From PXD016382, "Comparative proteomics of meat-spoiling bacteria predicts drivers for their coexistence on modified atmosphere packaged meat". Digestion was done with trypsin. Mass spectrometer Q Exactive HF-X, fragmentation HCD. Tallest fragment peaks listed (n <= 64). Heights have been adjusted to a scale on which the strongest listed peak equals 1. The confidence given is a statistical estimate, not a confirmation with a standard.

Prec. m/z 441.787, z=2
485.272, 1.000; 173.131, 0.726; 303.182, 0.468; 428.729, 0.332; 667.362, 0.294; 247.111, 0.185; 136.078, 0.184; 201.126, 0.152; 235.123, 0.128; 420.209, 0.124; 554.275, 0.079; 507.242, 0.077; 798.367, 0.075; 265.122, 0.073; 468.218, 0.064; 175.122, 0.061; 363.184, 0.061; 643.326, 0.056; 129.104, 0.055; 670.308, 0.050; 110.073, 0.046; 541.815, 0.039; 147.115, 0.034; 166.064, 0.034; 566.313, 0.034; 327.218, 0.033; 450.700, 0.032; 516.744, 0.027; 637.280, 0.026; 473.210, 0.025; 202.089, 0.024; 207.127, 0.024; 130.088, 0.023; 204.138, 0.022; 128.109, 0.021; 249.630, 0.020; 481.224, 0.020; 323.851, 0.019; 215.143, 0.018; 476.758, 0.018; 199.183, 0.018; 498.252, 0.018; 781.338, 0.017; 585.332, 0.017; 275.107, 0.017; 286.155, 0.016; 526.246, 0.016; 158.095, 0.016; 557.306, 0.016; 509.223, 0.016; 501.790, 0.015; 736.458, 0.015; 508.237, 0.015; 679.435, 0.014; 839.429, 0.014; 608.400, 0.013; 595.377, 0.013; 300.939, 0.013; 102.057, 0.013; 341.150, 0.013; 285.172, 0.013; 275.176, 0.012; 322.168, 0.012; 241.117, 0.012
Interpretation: RPQLLAGK (prob. 90%)
Modifications: none
Chemical formula: C39H71N13O10
Bond coverage: 3 of 7
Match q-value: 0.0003
Order taken from the database: R1-L5
Assignments: 147.115: y1; 204.138: y2; 275.176: y3; 608.400: b5; 679.435: b6; 736.458: b7; 129.104: y1-H2O; 130.088: y1-NH3
Another precursor seems to contribute: EYPHQYSGGMR, 3+, precursor 442.20. Ions: 175.122: y1; 363.184: y3; 420.209: y4; 507.242: y5; 670.308: y6; 798.367: y7